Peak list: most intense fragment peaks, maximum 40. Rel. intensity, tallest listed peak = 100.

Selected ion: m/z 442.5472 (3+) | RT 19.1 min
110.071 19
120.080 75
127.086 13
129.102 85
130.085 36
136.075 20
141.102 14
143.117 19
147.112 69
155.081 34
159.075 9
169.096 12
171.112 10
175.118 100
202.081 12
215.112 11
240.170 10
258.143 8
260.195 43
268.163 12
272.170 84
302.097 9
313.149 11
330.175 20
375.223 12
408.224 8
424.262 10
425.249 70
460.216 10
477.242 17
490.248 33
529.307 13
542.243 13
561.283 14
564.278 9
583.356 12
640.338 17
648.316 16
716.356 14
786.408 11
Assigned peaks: 129.102 (y1-H2O); 120.080 (imm(F)); 147.112 (y1); 260.195 (y2); 130.085 (y1-NH3); 490.248 (y4); 330.175 (b3); 477.242 (b4); 648.316 (y6); 561.283 (y5); 375.223 (y3); 313.149 (b3-NH3); 460.216 (b4-NH3); 302.097 (internal ADD); 564.278 (b5)
Plausible peptides:
* KSNFSNSADDIK | 0.99
PTMs: none
Chemical formula: C55H88N16O22
Matched intensity: 45%
Bonds covered: 9 of 11
From protein: Chromobox protein homolog 5 (CBX5, P45973)
Organism: Homo sapiens
Observed mass: 1324.620 Da
Order taken from the database: K1-N3

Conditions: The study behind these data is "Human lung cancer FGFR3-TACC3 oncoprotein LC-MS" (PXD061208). Origin (species): Homo sapiens. Experimental condition: strain: A549; material: cell lysate immunoprecipitate; extract: anti-FLAG immunoprecipitation. Peptides were produced with trypsin as the protease. Note that the data were acquired on Orbitrap Exploris 480 with HCD fragmentation.